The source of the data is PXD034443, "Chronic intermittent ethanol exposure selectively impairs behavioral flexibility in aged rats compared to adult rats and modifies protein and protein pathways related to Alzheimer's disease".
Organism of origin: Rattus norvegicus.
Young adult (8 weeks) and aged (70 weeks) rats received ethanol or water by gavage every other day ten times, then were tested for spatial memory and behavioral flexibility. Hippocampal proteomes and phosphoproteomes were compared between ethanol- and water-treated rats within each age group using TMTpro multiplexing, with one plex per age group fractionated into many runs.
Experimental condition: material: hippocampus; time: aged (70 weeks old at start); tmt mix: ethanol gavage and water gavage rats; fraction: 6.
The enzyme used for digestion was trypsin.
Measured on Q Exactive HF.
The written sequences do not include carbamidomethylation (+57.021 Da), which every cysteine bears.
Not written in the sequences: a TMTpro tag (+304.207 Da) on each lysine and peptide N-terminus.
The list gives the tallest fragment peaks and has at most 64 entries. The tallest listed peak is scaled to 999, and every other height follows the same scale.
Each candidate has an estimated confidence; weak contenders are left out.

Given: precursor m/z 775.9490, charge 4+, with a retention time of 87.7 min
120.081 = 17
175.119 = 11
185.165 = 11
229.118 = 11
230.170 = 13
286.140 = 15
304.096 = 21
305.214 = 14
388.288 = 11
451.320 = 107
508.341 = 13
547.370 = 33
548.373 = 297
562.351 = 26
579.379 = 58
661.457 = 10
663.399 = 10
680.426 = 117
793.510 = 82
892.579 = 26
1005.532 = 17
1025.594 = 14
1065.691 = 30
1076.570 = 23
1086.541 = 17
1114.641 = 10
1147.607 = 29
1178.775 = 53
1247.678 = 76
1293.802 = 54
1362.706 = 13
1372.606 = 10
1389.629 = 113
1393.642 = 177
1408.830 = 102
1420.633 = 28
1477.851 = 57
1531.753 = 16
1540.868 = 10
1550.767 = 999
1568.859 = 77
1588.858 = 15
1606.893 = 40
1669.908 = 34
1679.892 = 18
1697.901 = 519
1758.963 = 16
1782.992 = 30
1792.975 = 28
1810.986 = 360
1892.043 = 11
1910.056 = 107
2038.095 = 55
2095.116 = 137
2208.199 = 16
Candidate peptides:
- KLGGTIDDCELVEGLVLTQK (99%)
PTMs: only the fixed ones; Elemental formula: C118[13C]21H237N27[15N]6O42S; Theoretical neutral mass: 3099.7671 Da; Precursor mass error: -0.1 ppm; Species: Rattus norvegicus; Neutral mass: 3099.767 Da; Stretches of unproven order: K1-T5, E13-L15
Peaks accounted for: 229.118 internal ID, 286.140 internal VEG, 305.214 tag ion, 451.320 y1, 562.351 y2-NH3, 579.379 y2, 663.399 y3-NH3, 680.426 y3, 793.510 y4, 892.579 y5, 1065.691 b5, 1178.775 b6, 1293.802 b7, 1408.830 b8, 1540.868 a9, 1568.859 b9, 1669.908 a10, 1679.892 b10-H2O, 1697.901 b10, 1782.992 a11, 1792.975 b11-H2O, 1810.986 b11, 1892.043 b12-H2O, 1910.056 b12